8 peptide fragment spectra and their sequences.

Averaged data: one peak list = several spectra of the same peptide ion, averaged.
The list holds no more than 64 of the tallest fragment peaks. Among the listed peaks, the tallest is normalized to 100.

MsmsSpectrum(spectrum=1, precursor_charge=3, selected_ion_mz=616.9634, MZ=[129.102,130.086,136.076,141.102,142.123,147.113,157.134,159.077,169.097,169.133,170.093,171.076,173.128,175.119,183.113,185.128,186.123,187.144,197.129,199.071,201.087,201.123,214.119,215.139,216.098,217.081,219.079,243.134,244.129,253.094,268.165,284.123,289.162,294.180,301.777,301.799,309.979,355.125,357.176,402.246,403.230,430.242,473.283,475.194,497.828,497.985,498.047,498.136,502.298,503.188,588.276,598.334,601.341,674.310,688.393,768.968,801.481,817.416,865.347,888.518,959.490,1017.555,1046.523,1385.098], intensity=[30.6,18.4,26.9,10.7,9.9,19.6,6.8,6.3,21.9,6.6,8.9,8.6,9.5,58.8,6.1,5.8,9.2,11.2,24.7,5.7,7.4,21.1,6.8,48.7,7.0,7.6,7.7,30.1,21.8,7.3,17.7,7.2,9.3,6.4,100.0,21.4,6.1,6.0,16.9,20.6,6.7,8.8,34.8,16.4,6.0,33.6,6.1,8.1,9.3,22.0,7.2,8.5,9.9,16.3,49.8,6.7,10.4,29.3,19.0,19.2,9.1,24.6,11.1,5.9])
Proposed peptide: LEMSDNLSAAESQALNR
Estimated confidence: 99%
Bonds covered: 9 of 16 | Protein: Sensor protein RstB (rstB, P18392) | Order not fixed by the main ion series: L1-E2, M3-L7, E11-S12
Marked peaks: 175.12 (y1) | 215.14 (a2) | 243.13 (b2) | 289.16 (y2) | 402.25 (y3) | 473.28 (y4) | 601.34 (y5) | 817.42 (y7) | 959.49 (y9) | 1046.52 (y10)

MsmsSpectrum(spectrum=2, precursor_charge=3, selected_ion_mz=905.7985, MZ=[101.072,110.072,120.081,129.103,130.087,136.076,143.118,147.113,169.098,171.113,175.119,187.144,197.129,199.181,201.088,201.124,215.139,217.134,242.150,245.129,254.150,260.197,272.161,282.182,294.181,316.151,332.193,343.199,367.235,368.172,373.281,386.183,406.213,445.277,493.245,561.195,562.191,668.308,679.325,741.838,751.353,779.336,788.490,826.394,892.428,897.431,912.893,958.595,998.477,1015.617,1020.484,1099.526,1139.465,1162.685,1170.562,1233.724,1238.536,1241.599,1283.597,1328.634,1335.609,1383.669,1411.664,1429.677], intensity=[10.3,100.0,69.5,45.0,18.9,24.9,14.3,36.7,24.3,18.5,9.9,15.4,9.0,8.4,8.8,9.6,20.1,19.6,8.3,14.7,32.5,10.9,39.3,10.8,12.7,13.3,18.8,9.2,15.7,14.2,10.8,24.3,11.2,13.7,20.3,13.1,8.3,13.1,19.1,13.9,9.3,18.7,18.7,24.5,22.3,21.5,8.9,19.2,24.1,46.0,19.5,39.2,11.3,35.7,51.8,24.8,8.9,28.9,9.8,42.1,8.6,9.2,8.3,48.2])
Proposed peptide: KVDC[+57.0215]EFLQSNNFAFGGINTSIIIK
Estimated confidence: 99%
Bonds covered: 13 of 23 | Order not fixed by the main ion series: K1-D3, C4-F6, S9-N11, G16-I17, N18-I21
Marked peaks: 101.07 (immonium Q) | 120.08 (immonium F) | 129.10 (y1-18) | 130.09 (y1-17) | 147.11 (y1) | 187.14 (y3^2) | 260.20 (y2) | 343.20 (b3) | 373.28 (y3) | 668.31 (b11^2) | 741.84 (b12^2) | 751.35 (a6) | 779.34 (b6) | 788.49 (y7) | 892.43 (b7) | 958.60 (y9) | 1015.62 (y10) | 1020.48 (b8) | 1162.69 (y11) | 1233.72 (y12) | 1335.61 (b11)

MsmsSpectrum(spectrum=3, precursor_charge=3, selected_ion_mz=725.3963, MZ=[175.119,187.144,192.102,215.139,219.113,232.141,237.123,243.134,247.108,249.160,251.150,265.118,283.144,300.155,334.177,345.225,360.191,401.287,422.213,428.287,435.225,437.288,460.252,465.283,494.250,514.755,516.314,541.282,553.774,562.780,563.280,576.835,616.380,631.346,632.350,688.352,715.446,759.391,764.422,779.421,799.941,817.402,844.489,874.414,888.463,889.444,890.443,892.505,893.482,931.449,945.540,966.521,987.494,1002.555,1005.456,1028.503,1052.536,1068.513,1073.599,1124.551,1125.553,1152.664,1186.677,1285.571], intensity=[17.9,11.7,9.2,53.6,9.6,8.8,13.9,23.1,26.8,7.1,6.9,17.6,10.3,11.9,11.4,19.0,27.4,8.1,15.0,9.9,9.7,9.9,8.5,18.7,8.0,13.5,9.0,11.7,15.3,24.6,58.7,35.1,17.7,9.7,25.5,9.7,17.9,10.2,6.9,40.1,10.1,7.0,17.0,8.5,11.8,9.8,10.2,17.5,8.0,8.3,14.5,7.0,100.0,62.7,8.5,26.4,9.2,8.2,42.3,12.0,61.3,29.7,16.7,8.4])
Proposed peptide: LEGYIAFLDPPKETTAPALK
Estimated confidence: 90%
Bonds covered: 6 of 19 | Protein: Magnesium-transporting ATPase, P-type 1 (mgtA, P0ABB8) | Order not fixed by the main ion series: L1-E2, Y4-I5, F7-D9, P10-A16, P17-K20
Marked peaks: 215.14 (a2) | 243.13 (b2) | 300.16 (b3) | 428.29 (y4) | 576.84 (y11^2) | 764.42 (y14^2) | 799.94 (y15^2) | 966.52 (y18^2) | 1152.66 (y11)

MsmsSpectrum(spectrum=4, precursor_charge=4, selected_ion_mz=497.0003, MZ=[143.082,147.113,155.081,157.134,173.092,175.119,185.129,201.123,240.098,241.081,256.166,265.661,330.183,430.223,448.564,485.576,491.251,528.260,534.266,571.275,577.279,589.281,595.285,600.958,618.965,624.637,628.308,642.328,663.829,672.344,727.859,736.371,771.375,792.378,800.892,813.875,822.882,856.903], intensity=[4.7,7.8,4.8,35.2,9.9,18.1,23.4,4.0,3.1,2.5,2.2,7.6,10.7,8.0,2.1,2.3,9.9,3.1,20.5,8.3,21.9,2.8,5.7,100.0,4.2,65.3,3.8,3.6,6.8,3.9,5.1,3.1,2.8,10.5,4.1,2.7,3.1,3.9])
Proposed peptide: LAAEEQAQREAEEQARR
Estimated confidence: 99%
Bonds covered: 10 of 16 | Protein: Translation initiation factor IF-2 (infB, P0A705) | Order not fixed by the main ion series: A7-E10, A11-E12, Q14-R16
Marked peaks: 143.08 (internal-AA) | 157.13 (a2) | 175.12 (y1) | 185.13 (b2) | 256.17 (b3) | 265.66 (y4^2) | 330.18 (y5^2) | 430.22 (y7^2) | 448.56 (y11^3) | 491.25 (y12^3) | 534.27 (y13^3) | 577.28 (y14^3) | 600.96 (y15^3) | 624.64 (y16^3) | 628.31 (y10-17^2) | 672.34 (y11^2) | 727.86 (y12-17^2) | 736.37 (y12^2) | 771.38 (y6-17) | 800.89 (y13^2) | 856.90 (y14-17^2)

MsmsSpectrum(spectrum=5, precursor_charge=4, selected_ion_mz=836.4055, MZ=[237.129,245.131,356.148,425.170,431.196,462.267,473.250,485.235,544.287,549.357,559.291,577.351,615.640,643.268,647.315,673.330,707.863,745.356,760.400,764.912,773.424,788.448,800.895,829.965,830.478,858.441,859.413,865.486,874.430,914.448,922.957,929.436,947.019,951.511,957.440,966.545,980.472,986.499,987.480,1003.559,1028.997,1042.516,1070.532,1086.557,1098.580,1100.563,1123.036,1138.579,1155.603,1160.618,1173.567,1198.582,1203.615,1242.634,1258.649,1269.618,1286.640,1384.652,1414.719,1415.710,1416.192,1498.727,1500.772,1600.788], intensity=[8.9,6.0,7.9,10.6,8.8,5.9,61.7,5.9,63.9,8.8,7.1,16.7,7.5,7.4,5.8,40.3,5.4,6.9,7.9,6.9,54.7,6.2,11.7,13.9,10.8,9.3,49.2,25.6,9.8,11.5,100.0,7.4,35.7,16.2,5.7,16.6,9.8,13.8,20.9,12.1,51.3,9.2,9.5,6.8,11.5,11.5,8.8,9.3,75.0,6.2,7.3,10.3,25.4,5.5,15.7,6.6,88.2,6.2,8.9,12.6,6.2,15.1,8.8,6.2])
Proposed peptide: LIVNHPNYFGMPDPFGEKGEIQWEAPSNR
Estimated confidence: 99%
Bonds covered: 17 of 28 | Order not fixed by the main ion series: L1-H5, P6-N7, G16-E17, K18-E20, P26-R29
Marked peaks: 237.13 (y4^2) | 245.13 (internal-PF) | 431.20 (internal-PFGE) | 473.25 (y4) | 485.24 (y8-18^2) | 544.29 (y5) | 549.36 (a5) | 559.29 (internal-PFGEK) | 577.35 (b5) | 615.64 (y16^3) | 643.27 (internal-PDPFGE) | 673.33 (y6) | 707.86 (y12^2) | 788.45 (b7) | 800.90 (y14^2) | 859.41 (y7) | 874.43 (y15^2) | 914.45 (y16-17^2) | 922.96 (y16^2) | 951.51 (b8) | 980.47 (y17^2) | 987.48 (y8) | 1098.58 (b9) | 1100.56 (y9) | 1123.04 (y20^2) | 1138.58 (b10-17) | 1155.60 (b10) | 1258.65 (a11) | 1269.62 (b11-17) | 1286.64 (b11) | 1414.72 (y12) | 1415.71 (y12 iso1) | 1498.73 (b13) | 1600.79 (y14)

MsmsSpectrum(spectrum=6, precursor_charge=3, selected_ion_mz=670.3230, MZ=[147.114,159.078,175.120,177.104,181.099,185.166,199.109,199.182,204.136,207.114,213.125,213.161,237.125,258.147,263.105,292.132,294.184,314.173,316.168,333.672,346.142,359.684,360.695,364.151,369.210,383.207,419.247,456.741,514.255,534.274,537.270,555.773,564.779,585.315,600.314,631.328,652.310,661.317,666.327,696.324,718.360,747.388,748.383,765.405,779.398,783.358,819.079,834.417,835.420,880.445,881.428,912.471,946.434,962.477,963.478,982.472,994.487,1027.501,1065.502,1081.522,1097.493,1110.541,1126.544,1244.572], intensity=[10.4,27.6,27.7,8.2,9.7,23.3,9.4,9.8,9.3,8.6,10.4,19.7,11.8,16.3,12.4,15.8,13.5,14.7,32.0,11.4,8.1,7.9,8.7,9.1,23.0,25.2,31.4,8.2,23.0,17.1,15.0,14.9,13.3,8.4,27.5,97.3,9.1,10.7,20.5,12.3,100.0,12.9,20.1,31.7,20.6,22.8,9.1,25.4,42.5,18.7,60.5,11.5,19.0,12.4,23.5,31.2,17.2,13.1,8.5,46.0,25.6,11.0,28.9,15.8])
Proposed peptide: KTHNQGVFDTYSPDMLR
Estimated confidence: 99%
Bonds covered: 10 of 16 | Order not fixed by the main ion series: K1-G6, M15-L16
Marked peaks: 175.12 (y1) | 213.13 (b2-17) | 263.11 (internal-FD) | 316.17 (y5^2) | 333.67 (b6^2) | 346.14 (internal-FDT-18) | 359.68 (y6^2) | 364.15 (internal-FDT) | 383.21 (b7^2) | 419.25 (y3) | 456.74 (b8^2) | 514.26 (b9^2) | 534.27 (y4) | 555.77 (b10-18^2) | 564.78 (b10^2) | 631.33 (y5) | 718.36 (y6) | 747.39 (b7-18) | 748.38 (b7-17) | 765.41 (b7) | 881.43 (y7) | 912.47 (b8) | 982.47 (y8) | 1027.50 (b9) | 1097.49 (y9) | 1110.54 (b10-18) | 1244.57 (y10)

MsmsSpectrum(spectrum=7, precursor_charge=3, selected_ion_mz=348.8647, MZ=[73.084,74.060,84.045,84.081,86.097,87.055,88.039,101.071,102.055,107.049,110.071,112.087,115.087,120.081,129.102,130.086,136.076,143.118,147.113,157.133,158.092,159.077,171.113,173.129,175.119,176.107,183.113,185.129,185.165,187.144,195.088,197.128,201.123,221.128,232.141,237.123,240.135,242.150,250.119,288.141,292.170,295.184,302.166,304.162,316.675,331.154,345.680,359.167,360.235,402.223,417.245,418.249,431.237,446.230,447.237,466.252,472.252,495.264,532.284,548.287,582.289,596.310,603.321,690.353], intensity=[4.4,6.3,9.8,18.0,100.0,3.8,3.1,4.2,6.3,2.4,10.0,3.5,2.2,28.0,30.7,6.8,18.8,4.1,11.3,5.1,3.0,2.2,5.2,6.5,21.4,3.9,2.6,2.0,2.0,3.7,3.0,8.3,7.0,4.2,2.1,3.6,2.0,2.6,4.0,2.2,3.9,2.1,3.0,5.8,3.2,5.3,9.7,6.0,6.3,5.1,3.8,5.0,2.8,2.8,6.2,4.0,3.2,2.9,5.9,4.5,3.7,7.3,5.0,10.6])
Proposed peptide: LGALSAGDKGR
Estimated confidence: 99%
Bonds covered: 9 of 10 | Protein: Farnesyl diphosphate synthase (ispA, P22939) | Order not fixed by the main ion series: G7-D8
Marked peaks: 84.08 (immonium K-17) | 86.10 (immonium L/I) | 88.04 (immonium D) | 112.09 (immonium R-17) | 143.12 (a2) | 158.09 (y1-17) | 171.11 (b2) | 175.12 (y1) | 232.14 (y2) | 242.15 (b3) | 302.17 (y6^2) | 345.68 (y7^2) | 360.24 (y3) | 402.22 (y8^2) | 466.25 (y10^2) | 532.28 (y5) | 603.32 (y6) | 690.35 (y7)

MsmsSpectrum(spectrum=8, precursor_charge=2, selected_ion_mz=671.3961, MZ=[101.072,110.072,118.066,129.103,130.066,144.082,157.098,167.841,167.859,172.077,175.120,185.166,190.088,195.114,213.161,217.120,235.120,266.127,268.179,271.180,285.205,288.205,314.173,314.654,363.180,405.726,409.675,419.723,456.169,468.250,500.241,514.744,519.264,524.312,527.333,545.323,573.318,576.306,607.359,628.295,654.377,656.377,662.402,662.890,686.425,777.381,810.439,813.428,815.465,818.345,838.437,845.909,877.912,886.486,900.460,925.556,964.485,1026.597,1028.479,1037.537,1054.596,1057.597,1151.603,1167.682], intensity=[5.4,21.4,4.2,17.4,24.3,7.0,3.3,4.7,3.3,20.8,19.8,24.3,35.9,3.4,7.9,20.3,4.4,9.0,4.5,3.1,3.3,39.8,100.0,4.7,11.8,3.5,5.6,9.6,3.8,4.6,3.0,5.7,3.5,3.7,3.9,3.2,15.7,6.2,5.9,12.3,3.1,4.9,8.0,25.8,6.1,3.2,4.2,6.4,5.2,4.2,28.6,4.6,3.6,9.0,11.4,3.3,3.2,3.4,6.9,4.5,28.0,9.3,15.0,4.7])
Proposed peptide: KRLEEGLVELR
Estimated confidence: 99%
Bonds covered: 7 of 10 | Protein: C4-dicarboxylate transporter DcuA (dcuA, P0ABN5) | Order not fixed by the main ion series: L3-E4, G6-V8
Marked peaks: 175.12 (y1) | 268.18 (b2-17) | 271.18 (y2-17) | 285.21 (b2) | 288.21 (y2) | 527.33 (b4) | 607.36 (y10^2) | 656.38 (b5) | 662.40 (precursor-18^2) | 662.89 (precursor-17^2) | 686.43 (y6) | 815.47 (y7) | 925.56 (b8) | 1026.60 (a9) | 1054.60 (b9) | 1057.60 (y9) | 1167.68 (b10)

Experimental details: The origin of the sample is Escherichia coli. The fragmentation method was HCD.